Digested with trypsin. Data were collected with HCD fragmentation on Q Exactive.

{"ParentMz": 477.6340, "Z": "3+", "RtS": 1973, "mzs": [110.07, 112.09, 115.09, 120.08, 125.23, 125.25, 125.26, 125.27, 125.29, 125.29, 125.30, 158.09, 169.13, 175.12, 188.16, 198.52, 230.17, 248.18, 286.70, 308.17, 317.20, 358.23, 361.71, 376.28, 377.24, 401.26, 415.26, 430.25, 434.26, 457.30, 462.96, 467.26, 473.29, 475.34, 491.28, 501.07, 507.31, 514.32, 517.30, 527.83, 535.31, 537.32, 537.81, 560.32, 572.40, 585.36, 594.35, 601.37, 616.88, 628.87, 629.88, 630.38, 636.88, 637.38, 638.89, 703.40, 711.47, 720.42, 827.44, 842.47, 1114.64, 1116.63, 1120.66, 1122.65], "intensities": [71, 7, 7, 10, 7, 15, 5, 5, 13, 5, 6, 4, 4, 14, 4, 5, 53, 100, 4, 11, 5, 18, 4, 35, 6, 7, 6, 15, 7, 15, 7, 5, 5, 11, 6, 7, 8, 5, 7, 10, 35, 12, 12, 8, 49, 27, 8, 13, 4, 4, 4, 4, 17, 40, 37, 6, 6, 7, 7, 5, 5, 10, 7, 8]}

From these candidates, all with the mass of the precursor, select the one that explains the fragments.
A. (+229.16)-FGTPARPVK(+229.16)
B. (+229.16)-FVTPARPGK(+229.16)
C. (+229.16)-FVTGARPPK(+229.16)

Choose A, (+229.16)-FGTPARPVK(+229.16). Tally of matched b and y ions: 10 for A, 3 for B and 3 for C.

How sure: 99%
Interpreted peaks:
* 112.09 = imm(R-NH3)
* 120.08 = imm(F)
* 230.17 = tag ion
* 286.70 = y3++
* 376.28 = y1
* 377.24 = b1
* 430.25 = b6++
* 434.26 = b2
* 475.34 = y2
* 507.31 = a3
* 517.30 = b3-H2O
* 527.83 = y8++
* 535.31 = b3
* 572.40 = y3
* 703.40 = b5
* 711.47 = y4-NH3
* 842.47 = b6-NH3